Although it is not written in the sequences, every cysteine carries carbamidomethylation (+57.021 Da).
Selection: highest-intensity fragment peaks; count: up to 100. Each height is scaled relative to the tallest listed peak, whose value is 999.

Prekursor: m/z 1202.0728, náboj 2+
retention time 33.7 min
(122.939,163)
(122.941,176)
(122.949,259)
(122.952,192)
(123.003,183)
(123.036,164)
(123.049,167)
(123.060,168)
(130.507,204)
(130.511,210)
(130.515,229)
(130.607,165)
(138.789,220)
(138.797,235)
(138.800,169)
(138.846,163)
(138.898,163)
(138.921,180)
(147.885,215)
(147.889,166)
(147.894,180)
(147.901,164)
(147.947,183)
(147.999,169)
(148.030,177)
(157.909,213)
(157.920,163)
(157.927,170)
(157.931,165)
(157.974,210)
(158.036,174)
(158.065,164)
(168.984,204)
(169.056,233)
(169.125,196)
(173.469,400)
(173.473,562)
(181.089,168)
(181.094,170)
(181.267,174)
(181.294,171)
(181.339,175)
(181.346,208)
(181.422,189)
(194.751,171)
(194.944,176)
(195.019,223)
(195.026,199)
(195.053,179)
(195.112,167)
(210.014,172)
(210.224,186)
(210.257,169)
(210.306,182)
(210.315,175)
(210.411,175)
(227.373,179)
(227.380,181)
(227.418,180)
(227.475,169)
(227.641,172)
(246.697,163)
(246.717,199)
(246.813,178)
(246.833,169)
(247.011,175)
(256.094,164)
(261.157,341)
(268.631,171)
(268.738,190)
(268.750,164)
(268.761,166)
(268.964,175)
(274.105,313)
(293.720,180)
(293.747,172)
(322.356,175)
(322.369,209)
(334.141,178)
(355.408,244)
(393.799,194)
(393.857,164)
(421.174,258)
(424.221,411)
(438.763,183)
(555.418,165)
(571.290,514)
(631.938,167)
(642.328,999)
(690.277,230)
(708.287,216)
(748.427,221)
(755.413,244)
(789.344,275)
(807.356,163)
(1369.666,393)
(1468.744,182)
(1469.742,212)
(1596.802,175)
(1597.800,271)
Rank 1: ASDFADTVQVNEEELIAFYNK
Probability correct: 99%
Modified residues: none
Elemental formula: C107H159N25O38
Monoisotopic mass: 2402.1278 Da
Matched intensity: 26%
Bond coverage: 11 of 20
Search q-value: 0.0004
From protein: Peptidyl-prolyl cis-trans isomerase ppiD (ppiD, Q1Q206)
Organism: Kuenenia stuttgartiensis
Neutral mass: 2402.131 Da
Peak assignments: {"261.157": "y2", "424.221": "y3", "571.290": "y4", "642.328": "y5", "755.413": "y6", "1369.666": "y11", "1468.744": "y12", "1596.802": "y13", "274.105": "b3", "421.174": "b4", "708.287": "b7", "807.356": "b8", "256.094": "b3-H2O", "690.277": "b7-H2O", "789.344": "b8-H2O", "334.141": "internal DFA", "1469.742": "y12 iso1", "1597.800": "y13 iso1"}

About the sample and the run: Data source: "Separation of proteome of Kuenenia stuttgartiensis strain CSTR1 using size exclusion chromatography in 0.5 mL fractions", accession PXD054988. Species: Candidatus Kuenenia stuttgartensis. Digestion: trypsin. The peptide ions were fragmented by HCD; the mass spectrometer was Orbitrap Fusion.